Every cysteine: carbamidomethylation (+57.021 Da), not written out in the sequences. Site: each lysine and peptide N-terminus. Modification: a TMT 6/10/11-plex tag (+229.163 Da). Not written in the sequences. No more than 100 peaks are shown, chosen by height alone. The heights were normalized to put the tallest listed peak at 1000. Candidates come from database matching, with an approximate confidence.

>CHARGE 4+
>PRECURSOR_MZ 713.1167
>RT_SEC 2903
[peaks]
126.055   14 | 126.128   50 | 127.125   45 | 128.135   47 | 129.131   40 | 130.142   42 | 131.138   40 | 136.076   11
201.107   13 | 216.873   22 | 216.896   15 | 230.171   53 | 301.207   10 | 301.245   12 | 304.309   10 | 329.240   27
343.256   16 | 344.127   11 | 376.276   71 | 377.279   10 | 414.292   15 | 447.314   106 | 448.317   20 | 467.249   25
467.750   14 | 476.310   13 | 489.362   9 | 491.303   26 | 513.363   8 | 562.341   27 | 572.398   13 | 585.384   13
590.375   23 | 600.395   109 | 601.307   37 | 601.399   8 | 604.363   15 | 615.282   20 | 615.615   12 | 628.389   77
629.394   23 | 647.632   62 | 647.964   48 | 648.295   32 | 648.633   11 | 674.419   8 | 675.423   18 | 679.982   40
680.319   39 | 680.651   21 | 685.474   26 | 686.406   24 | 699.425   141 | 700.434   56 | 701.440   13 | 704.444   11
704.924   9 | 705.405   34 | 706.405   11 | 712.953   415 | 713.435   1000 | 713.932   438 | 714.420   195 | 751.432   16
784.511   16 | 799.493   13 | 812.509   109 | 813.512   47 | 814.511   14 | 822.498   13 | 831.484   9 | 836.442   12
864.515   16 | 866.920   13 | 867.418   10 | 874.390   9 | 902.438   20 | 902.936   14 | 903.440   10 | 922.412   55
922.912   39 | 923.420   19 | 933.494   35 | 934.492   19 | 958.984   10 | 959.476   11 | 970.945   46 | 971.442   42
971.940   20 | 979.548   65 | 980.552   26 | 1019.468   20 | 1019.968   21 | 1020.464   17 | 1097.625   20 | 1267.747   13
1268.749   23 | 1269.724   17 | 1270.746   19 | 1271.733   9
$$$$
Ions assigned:
376.276 y(1) +K
491.303 y(2) +D
590.375 y(3) +V
705.405 y(4) +D
836.442 y(5) +M
933.494 y(6) +P
467.249 y(6)(2+)
922.412 y(14)(2+)
970.945 y(15)(2+) +P
1019.468 y(16)(2+) +P
301.207 b(1) +A
414.292 b(2) +I
513.363 b(3) +V
628.389 b(4) +D
699.425 b(5) +A
812.509 b(6) +L
600.395 a(4)
784.511 a(6)
344.127 int(PMD)
230.171 whole tag
126.128 reporter ion
127.125 reporter ion
128.135 reporter ion
129.131 reporter ion
130.142 reporter ion
131.138 reporter ion
377.279 y(1) 13C
467.750 y(6)(2+) 13C
601.399 a(4) 13C
629.394 b(4) 13C
700.434 b(5) 13C
701.440 b(5) 13C2
706.405 y(4) 13C
813.512 b(6) 13C
814.511 b(6) 13C2
922.912 y(14)(2+) 13C
923.420 y(14)(2+) 13C2
934.492 y(6) 13C
971.442 y(15)(2+) 13C
971.940 y(15)(2+) 13C2
1019.968 y(16)(2+) 13C
1020.464 y(16)(2+) 13C2
Possible identities:
#1 AIVDALPPPCESACALPMDVDK and a sodium ion in place of a proton (+21.982 Da), position not fixed by the fragments | 0.90
Taxon: Rattus norvegicus

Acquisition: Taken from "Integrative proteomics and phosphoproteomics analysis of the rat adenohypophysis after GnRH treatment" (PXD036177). The sample was obtained from Rattus norvegicus. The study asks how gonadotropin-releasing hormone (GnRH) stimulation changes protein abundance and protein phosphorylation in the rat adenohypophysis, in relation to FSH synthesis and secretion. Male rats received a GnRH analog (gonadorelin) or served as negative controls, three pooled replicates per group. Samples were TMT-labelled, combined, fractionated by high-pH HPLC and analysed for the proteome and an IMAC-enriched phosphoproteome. Sample details: material: adenohypophysis; multiplexed conditions: negative control and GnRH (gonadorelin) treated. Protease used: trypsin. The instrument in this experiment was Q Exactive HF; ions were fragmented by HCD.